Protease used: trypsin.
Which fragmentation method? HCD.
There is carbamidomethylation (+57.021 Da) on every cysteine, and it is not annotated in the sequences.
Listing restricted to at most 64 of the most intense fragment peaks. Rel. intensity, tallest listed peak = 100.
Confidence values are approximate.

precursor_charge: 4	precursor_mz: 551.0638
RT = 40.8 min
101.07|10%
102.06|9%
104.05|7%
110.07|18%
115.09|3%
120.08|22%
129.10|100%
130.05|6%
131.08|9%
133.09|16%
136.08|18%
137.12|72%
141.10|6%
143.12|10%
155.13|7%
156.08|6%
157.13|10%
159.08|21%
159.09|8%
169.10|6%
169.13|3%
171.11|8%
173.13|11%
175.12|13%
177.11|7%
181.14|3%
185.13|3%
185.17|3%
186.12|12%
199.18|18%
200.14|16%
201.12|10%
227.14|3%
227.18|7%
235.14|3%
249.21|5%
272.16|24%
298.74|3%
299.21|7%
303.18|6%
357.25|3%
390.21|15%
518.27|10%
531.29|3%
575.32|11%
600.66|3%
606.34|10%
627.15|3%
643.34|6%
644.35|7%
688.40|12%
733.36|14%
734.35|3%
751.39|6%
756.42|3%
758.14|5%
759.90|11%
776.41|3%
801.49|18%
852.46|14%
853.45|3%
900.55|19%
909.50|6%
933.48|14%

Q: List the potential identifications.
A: TGLIIGKGGETIKSISQQSGAR
ID confidence: confident, 99%
Other contenders: n/a

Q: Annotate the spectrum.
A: immonium Q (101.07) | immonium E (102.06) | a2 (131.08) | b2 (159.08) | y1 (175.12) | b3 (272.16) | int. IGK (299.21) | y3 (303.18) | y4 (390.21) | y5 (518.27) | y10++ (531.29) | y18+++ (606.34) | y7 (733.36) | y15-NH3++ (751.39) | y15++ (759.90) | y17++ (852.46) | b10-NH3 (909.50) | y9 (933.48)

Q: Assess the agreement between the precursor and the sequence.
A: Calculated m/z: 551.0617; error: +3.9 ppm.

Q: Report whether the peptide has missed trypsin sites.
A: 2 altogether: after K7 and K13.

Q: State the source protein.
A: Far upstream element-binding protein 1 (FUBP1, Q96AE4), residues 388 to 409.